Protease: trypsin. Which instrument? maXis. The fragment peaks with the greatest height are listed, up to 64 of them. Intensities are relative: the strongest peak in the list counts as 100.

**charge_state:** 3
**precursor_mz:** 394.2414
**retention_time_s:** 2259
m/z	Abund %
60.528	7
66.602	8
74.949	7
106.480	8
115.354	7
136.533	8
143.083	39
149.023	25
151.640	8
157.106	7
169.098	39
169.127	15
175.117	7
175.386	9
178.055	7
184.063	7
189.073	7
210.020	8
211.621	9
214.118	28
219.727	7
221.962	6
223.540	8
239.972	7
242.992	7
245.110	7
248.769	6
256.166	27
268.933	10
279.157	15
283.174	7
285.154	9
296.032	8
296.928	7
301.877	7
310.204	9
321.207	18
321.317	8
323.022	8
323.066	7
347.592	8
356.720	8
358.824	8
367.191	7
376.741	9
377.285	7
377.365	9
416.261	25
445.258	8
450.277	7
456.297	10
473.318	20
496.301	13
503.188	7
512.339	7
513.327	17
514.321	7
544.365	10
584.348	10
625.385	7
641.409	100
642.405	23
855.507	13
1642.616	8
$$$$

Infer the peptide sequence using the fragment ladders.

The 3+ precursor at m/z 394.2414 corresponds to a neutral mass of 1179.702 Da.

From the C-terminus, the y series, with water plus one proton (19.018) as its origin:
y? 473.318: +454.300 = a stretch that the mass alone does not identify
y? 544.365: +71.047 = A
y? 641.409: +97.044 = P
MH+ exceeds the last y ion by 539.30, corresponding to a stretch that the mass alone does not identify

We read the b series from the N-terminus, starting from a proton (1.007):
b2 143.083: +142.076 = possibly A + A
b3 256.166: +113.083 = L/I

b 256.166 plus y 641.409 differs from the neutral mass plus two protons by 284.14 = maybe F + H, or Q + R; order not shown

Combined: <gap 142.076>L<gap 284.14>PA<gap 454.300>. These steps give only the mass of each gap. I and L are not distinguished.

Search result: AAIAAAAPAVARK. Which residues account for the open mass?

AA accounts for the 142.076 gap (calc. 142.074).
AAAA accounts for the 284.14 gap (calc. 284.148).
VARK accounts for the 454.300 gap (calc. 454.302).
Calculated mass 1179.709 Da; observed 1179.702 Da.

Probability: 99%
Ions assigned:
641.41: y6
143.08: b2
214.12: internal AAA
256.17: b3
473.32: y4
321.21: y6 2+
544.37: y5
456.30: y4-NH3
285.15: internal AAAA
356.72: y7 2+